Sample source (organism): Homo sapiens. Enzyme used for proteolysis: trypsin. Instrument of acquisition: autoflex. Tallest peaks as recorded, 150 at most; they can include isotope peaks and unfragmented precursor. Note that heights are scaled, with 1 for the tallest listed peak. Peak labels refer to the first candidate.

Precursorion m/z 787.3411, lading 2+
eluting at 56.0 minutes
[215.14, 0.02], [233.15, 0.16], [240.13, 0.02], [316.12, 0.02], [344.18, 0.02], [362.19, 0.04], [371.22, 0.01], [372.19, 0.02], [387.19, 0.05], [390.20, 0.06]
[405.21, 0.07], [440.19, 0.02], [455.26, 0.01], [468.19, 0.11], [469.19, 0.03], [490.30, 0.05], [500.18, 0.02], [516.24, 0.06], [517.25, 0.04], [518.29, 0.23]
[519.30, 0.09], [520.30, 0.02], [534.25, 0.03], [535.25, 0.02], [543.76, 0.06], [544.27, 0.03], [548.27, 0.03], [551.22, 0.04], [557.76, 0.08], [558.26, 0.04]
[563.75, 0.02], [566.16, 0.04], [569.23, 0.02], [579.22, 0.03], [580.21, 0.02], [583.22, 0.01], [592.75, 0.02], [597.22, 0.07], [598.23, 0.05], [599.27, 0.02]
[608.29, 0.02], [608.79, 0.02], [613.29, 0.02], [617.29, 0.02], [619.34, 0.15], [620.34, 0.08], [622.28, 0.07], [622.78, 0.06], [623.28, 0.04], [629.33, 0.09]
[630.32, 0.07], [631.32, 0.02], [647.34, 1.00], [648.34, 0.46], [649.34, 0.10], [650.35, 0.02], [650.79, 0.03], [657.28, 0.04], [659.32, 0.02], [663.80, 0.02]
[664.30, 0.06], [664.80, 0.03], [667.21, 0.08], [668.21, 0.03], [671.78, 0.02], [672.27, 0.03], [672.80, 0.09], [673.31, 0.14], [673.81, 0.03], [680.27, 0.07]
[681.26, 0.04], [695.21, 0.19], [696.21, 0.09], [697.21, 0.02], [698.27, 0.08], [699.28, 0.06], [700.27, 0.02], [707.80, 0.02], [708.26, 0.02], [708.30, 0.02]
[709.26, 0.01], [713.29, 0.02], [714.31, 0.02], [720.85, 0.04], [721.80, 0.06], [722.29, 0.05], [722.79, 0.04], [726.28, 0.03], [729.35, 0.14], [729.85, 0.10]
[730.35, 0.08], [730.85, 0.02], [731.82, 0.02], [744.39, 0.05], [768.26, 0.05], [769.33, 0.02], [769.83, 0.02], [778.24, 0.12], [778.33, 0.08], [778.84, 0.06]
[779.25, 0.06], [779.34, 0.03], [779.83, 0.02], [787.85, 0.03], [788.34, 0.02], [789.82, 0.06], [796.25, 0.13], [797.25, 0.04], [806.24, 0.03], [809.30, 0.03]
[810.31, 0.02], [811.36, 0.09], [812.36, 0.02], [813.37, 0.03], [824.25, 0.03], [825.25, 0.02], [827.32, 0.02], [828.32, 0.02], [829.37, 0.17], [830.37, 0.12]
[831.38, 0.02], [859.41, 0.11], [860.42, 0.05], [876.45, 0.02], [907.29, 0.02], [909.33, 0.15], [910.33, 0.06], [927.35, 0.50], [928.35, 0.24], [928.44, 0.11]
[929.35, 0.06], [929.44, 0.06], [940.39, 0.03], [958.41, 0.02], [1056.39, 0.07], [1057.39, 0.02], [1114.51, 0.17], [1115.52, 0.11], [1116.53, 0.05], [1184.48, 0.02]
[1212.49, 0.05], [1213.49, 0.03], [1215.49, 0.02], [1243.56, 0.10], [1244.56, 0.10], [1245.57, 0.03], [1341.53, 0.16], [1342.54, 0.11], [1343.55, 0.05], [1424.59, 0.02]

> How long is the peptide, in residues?
It contains 12 residues.

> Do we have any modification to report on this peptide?
Yes. Modification(s): phosphorylation on S8.

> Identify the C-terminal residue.
Leucine or isoleucine, i.e. L/I.

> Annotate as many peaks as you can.
y2 +TL (233.15); y3 +E (362.19); y4 +W (548.27); y7 +PDS(+79.97) (927.35); y8 +E (1056.39); b3 +KEF (405.21); b4 +L (518.29); b5 +E (647.34); b6 +P (744.39); b7 +D (859.41); b9 +S(+79.97)W (1212.49); b10 +E (1341.53); b11^2 +T (721.80); y2-18 (215.14); y3-18 (344.18); y5-98 (617.29); y7-98 (829.37); y7-18 (909.33); y8-98 (958.41); b2-18 (240.13); b5-18 (629.33); b8-98 (928.44); b9-98 (1114.51); b9-98^2 (557.76); b10-98 (1243.56); b10-98^2 (622.28); b11-18 (1424.59); b11-98^2 (672.80); b11-17^2 (713.29); a4 (490.30); a5 (619.34); p-18^2 (778.33); int. EFL-18 (372.19); int. EFL (390.20); int. PDS(+79.97)W (566.16); int. PDS(+79.97)WE (695.21); int. PDS(+79.97)WET (796.25); b4 isotope (519.30); b4 2nd isotope (520.30); b9-98^2 isotope (558.26); a5 isotope (620.34); b10-98^2 isotope (622.78); b10-98^2 2nd isotope (623.28); b5 isotope (648.34); b5 2nd isotope (649.34); b5 3rd isotope (650.35); b11-98^2 isotope (673.31); b11-98^2 2nd isotope (673.81); int. PDS(+79.97)WE isotope (696.21); int. PDS(+79.97)WE 2nd isotope (697.21); b11^2 isotope (722.29); p-18^2 isotope (778.84); p-18^2 2nd isotope (779.34); p-18^2 3rd isotope (779.83); int. PDS(+79.97)WET isotope (797.25); y7-98 isotope (830.37); y7-98 2nd isotope (831.38); b7 isotope (860.42); y7-18 isotope (910.33); y7 isotope (928.35); y7 2nd isotope (929.35); b8-98 isotope (929.44); y8 isotope (1057.39); b9-98 isotope (1115.52); b9-98 2nd isotope (1116.53); b9 isotope (1213.49); b10-98 isotope (1244.56); b10-98 2nd isotope (1245.57); b10 isotope (1342.54); b10 2nd isotope (1343.55)

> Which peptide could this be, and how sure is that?
KEFLEPDS(+79.97)WETL
Posterior probability: 0.99

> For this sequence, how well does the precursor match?
The calculated m/z comes out at 787.3447, for an error of -4.6 ppm.

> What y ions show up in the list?
y2, y3, y4, y7 and y8.